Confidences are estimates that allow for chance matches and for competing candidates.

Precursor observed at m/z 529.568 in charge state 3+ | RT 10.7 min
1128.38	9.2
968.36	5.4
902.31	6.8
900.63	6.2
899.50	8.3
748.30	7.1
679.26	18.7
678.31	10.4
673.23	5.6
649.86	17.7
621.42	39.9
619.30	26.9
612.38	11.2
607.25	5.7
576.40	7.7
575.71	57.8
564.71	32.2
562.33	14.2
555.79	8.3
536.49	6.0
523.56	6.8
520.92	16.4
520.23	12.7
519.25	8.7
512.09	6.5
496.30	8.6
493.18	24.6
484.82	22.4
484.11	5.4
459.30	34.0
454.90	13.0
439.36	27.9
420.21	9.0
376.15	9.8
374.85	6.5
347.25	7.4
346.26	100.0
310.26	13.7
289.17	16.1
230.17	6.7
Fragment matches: 289.17 = y3 +GGR | 346.26 = y4 +G | 459.30 = y5 +L | 230.17 = y5++ | 619.30 = y6 +C[+57.0215] | 310.26 = y6++ | 748.30 = y7 +E | 374.85 = y7++ | 454.90 = y8++ +C[+57.0215] | 512.09 = y9++ +D | 679.26 = b4 | 420.21 = b5++ +C[+57.0215] | 968.36 = b6 +E | 484.82 = b6++ | 1128.38 = b7 +C[+57.0215] | 564.71 = b7++ | 621.42 = b8++ +L | 649.86 = b9++ +G | 678.31 = b10++ +G | 555.79 = b7-H2O++ | 612.38 = b8-H2O++ | 536.49 = a3 | 523.56 = prec-H2O+++
Top candidate: [+229.1629]-NGYDC[+57.0215]EC[+57.0215]LGGGR (confidence 99%)
PTMs: a TMT 6/10/11-plex tag on the N-terminus, carbamidomethylation on C5 and carbamidomethylation on C7
Formula: C60[13C]4H100N19[15N]O23S2
Calculated mass: 1585.6816 Da
Cleavages seen: 8 of 11
Protein match: 14 kDa phosphohistidine phosphatase (Phpt1, Q9DAK9)
Position in protein: 66-77

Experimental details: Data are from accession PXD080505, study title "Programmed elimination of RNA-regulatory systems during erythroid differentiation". Species listed for the study: Homo sapiens and Mus musculus. The sample: material: sorted blood reticulocytes; method: TMT multiplexed, SPS-MS3 with FAIMS; fraction: BPRP fraction 06. The digest was prepared with trypsin. Fragmentation method: CID. Fragment m/z values are accurate only to about 0.5.